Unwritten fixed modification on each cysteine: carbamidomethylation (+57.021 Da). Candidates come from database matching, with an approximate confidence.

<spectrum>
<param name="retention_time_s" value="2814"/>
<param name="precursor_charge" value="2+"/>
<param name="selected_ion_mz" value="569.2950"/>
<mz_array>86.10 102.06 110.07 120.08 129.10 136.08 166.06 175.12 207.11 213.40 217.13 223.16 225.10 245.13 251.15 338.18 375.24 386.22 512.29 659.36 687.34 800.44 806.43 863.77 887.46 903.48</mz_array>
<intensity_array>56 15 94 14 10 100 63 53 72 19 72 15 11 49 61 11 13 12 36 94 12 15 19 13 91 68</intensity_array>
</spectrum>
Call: YAPFFHSLR
ID confidence: 99%
Could also be: none close
Molecular formula: C56H76N14O12
Calculated monoisotopic mass: 1136.5767 Da
Bond coverage: 6 of 8
Peak annotations: 175.12: y1; 375.24: y3; 512.29: y4; 659.36: y5; 806.43: y6; 903.48: y7; 207.11: a2; 217.13: internal PF-28; 225.10: internal HS; 245.13: internal PF; 338.18: internal HSL; 86.10: immonium L/I; 110.07: immonium H; 120.08: immonium F; 136.08: immonium Y

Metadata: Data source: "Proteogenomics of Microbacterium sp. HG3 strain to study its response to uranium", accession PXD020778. Sample origin: Microbacterium sp. Recorded for this sample: strain: HG3. Cleavage enzyme: trypsin. Spectra were acquired on Q Exactive HF.